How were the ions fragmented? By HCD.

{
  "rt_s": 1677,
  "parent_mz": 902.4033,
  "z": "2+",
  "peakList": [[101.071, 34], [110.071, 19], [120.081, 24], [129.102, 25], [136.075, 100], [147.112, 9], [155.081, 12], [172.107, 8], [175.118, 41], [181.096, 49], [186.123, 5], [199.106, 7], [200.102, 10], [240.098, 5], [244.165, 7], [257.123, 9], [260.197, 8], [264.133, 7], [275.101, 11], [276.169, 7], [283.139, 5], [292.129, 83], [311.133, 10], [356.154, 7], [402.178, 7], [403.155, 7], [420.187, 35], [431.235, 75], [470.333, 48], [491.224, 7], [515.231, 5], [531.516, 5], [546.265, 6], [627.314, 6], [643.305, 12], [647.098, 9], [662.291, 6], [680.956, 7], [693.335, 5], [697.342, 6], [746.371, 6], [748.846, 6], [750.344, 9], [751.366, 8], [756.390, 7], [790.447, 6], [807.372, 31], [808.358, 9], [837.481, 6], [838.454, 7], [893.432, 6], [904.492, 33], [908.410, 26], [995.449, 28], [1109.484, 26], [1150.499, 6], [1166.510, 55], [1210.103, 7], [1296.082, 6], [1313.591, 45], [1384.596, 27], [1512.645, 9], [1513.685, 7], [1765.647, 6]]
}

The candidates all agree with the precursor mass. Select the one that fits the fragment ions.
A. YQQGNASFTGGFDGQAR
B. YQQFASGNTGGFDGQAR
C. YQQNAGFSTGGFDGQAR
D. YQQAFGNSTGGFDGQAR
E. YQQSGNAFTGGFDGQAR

Which one? D, YQQAFGNSTGGFDGQAR. The b and y ion matches total 10 for A, 10 for B, 11 for C, 14 for D and 9 for E.

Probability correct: 99%
Fragment ions: 136.075 (imm Y); 292.129 (b2); 431.235 (y4); 1166.510 (y12); 1313.591 (y13); 175.118 (y1); 420.187 (b3); 101.071 (imm Q); 807.372 (y8); 995.449 (y10); 908.410 (y9); 1109.484 (y11); 120.081 (imm F); 275.101 (b2-NH3); 200.102 (QA internal); 750.344 (y7); 257.123 (QQ internal); 172.107 (QA-CO internal); 402.178 (b3-H2O); 403.155 (b3-NH3); 491.224 (b4); 264.133 (a2); 546.265 (y5); 693.335 (y6)